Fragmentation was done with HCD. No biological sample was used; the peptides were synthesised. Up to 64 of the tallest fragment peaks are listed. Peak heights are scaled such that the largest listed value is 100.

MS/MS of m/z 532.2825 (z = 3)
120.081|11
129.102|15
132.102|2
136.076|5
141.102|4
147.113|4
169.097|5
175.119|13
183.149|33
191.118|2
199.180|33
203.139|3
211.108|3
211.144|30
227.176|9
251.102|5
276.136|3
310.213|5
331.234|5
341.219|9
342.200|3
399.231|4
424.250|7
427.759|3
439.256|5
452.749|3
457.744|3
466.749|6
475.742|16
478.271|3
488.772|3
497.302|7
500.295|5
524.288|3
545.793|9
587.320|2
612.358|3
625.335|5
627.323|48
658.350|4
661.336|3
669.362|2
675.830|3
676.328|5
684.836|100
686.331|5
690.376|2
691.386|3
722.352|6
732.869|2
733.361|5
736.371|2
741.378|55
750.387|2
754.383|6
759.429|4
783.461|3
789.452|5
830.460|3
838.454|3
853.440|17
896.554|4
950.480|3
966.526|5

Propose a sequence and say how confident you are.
{"ILDYNEAFNALRR": "99%"}

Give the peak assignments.
  684.836 y11(2+)
  741.378 y12(2+)
  627.323 y10(2+)
  199.180 a2
  175.119 y1
  120.081 imm F
  545.793 y9(2+)
  227.176 b2
  424.250 y7(2+)
  676.328 y11-17(2+)
  136.076 imm Y
  759.429 y6-17
  342.200 b3
  612.358 y5-17
  830.460 y7-17
  488.772 y8(2+)
  675.830 y11-18(2+)
  732.869 y12-17(2+)

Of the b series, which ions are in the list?
b2 and b3.

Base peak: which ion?
Ion: y11(2+). m/z: 684.836. Corresponds to the last 11 residues (DYNEAFNALRR), charge 2+.